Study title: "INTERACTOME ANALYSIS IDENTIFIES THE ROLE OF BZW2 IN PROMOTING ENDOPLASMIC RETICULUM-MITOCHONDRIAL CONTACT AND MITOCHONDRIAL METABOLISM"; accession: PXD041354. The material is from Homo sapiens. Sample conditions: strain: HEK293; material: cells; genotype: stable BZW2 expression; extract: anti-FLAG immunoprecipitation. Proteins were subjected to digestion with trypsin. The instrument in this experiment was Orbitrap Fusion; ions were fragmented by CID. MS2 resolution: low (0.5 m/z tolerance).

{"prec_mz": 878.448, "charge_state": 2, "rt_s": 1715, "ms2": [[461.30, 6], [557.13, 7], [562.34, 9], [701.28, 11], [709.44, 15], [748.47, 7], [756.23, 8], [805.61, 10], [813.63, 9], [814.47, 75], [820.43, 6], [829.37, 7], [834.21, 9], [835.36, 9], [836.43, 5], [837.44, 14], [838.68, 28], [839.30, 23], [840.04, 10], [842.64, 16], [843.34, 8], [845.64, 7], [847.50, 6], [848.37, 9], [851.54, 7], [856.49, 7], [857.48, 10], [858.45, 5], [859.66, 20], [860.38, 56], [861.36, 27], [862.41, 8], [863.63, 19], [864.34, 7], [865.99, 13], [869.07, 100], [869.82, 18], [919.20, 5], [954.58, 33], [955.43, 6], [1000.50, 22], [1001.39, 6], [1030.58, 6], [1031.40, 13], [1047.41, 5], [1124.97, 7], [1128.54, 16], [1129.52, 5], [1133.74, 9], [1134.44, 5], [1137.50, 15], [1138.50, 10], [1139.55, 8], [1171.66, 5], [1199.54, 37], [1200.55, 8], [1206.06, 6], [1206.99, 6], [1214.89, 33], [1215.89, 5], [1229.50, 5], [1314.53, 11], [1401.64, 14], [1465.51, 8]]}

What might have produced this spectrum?
1. AGPESDAQYQFTGIK(+8)K(+8), probability 0.99

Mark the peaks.
461.30 is y(4), 557.13 is b(6), 562.34 is y(5), 701.28 is y(12)²⁺, 709.44 is y(6), 756.23 is b(8), 814.47 is y(14)²⁺, 820.43 is y(7)-NH3, 837.44 is y(7), 843.34 is y(15)²⁺, 869.07 is precursor-H2O²⁺, 919.20 is b(9), 1000.50 is y(8), 1001.39 is y(8)+i, 1047.41 is b(10), 1128.54 is y(9), 1129.52 is y(9)+i, 1199.54 is y(10), 1200.55 is y(10)+i, 1314.53 is y(11), 1401.64 is y(12), 1465.51 is b(14)

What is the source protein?
ATP synthase F(0) complex subunit k, mitochondrial (ATP5MK, Q96IX5), residues 2 to 17.